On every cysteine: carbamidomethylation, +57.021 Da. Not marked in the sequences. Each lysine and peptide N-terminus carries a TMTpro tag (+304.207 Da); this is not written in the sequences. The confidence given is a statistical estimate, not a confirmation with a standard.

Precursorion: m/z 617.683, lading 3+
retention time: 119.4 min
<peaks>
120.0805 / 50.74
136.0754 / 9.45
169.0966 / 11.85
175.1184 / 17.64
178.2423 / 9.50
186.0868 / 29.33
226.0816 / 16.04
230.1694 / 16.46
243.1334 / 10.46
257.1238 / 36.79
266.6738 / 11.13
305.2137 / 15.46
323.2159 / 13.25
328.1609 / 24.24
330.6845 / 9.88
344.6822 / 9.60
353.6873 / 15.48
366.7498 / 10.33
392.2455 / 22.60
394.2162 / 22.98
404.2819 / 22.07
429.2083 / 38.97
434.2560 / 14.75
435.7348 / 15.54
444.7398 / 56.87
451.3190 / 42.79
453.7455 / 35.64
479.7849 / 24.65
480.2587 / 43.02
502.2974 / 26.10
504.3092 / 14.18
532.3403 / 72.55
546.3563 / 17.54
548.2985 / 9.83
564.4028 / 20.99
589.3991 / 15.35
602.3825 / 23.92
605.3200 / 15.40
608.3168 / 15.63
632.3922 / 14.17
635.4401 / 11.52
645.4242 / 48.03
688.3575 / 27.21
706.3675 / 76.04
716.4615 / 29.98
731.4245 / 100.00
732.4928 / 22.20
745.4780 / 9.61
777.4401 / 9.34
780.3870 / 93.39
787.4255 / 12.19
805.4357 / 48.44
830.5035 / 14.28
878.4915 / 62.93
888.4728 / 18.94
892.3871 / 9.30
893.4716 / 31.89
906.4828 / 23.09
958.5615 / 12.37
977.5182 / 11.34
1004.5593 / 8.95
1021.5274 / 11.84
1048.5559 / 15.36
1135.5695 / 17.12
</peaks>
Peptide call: VQLANQIYDLVDR
Estimated confidence: 0.99
Other possibilities: none found
PTMs: only the fixed ones
Chemical formula: C76[13C]7H136N20[15N]2O25
Monoisotopic mass: 1850.0223 Da
Explained intensity: 26%
Backbone bonds with an ion: 9 of 12
Protein match: Inhibitor of growth protein 3 (ING3, Q9NXR8)
Taxon: Homo sapiens
Measured neutral mass: 1850.027 Da
Stretches of unproven order: Y8-D9, L10-D12
Ion assignments:
<peaks>
120.0805 / 50.74 unknown
136.0754 / 9.45 imm. Y
169.0966 / 11.85 unknown
175.1184 / 17.64 y1
178.2423 / 9.50 unknown
186.0868 / 29.33 unknown
226.0816 / 16.04 unknown
230.1694 / 16.46 unknown
243.1334 / 10.46 unknown
257.1238 / 36.79 unknown
266.6738 / 11.13 unknown
305.2137 / 15.46 whole tag
323.2159 / 13.25 unknown
328.1609 / 24.24 unknown
330.6845 / 9.88 unknown
344.6822 / 9.60 unknown
353.6873 / 15.48 unknown
366.7498 / 10.33 unknown
392.2455 / 22.60 unknown
394.2162 / 22.98 unknown
404.2819 / 22.07 b1
429.2083 / 38.97 unknown
434.2560 / 14.75 unknown
435.7348 / 15.54 unknown
444.7398 / 56.87 unknown
451.3190 / 42.79 unknown
453.7455 / 35.64 unknown
479.7849 / 24.65 unknown
480.2587 / 43.02 unknown
502.2974 / 26.10 y4
504.3092 / 14.18 unknown
532.3403 / 72.55 b2
546.3563 / 17.54 unknown
548.2985 / 9.83 unknown
564.4028 / 20.99 unknown
589.3991 / 15.35 unknown
602.3825 / 23.92 unknown
605.3200 / 15.40 unknown
608.3168 / 15.63 unknown
632.3922 / 14.17 unknown
635.4401 / 11.52 unknown
645.4242 / 48.03 b3
688.3575 / 27.21 unknown
706.3675 / 76.04 unknown
716.4615 / 29.98 b4
731.4245 / 100.00 unknown
732.4928 / 22.20 unknown
745.4780 / 9.61 unknown
777.4401 / 9.34 unknown
780.3870 / 93.39 y6
787.4255 / 12.19 unknown
805.4357 / 48.44 unknown
830.5035 / 14.28 b5
878.4915 / 62.93 unknown
888.4728 / 18.94 unknown
892.3871 / 9.30 unknown
893.4716 / 31.89 y7
906.4828 / 23.09 unknown
958.5615 / 12.37 b6
977.5182 / 11.34 unknown
1004.5593 / 8.95 unknown
1021.5274 / 11.84 y8
1048.5559 / 15.36 unknown
1135.5695 / 17.12 y9
</peaks>

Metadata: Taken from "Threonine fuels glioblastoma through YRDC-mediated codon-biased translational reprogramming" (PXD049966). The sample derives from Homo sapiens. Conditions of this sample: strain: GSC456; material: glioblastoma stem cells; health: glioblastoma; fraction: 04. Proteolytic enzyme: trypsin. Acquisition details: instrument Orbitrap Fusion Lumos, fragmentation HCD.